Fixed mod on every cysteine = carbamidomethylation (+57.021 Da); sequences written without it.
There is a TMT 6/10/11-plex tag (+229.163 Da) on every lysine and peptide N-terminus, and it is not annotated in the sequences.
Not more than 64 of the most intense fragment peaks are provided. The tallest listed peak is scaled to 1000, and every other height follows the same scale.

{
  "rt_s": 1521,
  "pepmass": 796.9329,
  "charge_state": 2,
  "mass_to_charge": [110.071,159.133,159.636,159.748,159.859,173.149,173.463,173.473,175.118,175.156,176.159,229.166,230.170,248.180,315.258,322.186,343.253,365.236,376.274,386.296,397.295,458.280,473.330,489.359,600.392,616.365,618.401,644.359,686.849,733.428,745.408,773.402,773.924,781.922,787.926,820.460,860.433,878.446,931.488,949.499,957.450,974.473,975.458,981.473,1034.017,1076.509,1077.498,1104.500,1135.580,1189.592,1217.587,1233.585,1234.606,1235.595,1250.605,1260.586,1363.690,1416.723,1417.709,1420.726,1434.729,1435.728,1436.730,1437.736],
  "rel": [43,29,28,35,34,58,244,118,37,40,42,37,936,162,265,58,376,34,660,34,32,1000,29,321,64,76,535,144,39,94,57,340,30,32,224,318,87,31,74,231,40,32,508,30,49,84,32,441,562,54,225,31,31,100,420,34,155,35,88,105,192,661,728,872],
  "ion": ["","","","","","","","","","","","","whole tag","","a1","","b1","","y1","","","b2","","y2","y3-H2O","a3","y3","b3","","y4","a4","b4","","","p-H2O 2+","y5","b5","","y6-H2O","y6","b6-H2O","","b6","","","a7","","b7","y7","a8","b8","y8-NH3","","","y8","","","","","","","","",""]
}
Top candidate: IDWESDEIK
Estimated confidence: 99%
Next best: -
Elemental formula: C66[13C]8H115N13[15N]2O23 | Matched intensity: 65% | Backbone bonds with an ion: 8 of 8 | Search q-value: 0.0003

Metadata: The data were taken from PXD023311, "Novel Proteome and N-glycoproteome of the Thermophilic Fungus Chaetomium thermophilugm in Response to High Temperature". Origin (species): Thermochaetoides thermophila. Experimental condition: strain: CGMCC 3.17990; material: mycelium; medium: CCM medium; time: 3 days growth; temperature: 30, 50 and 55 °C mixed in one TMT set; fraction: 4. The protein sample was treated with trypsin for digestion. Fragment spectra were generated by HCD and measured on Q Exactive Plus.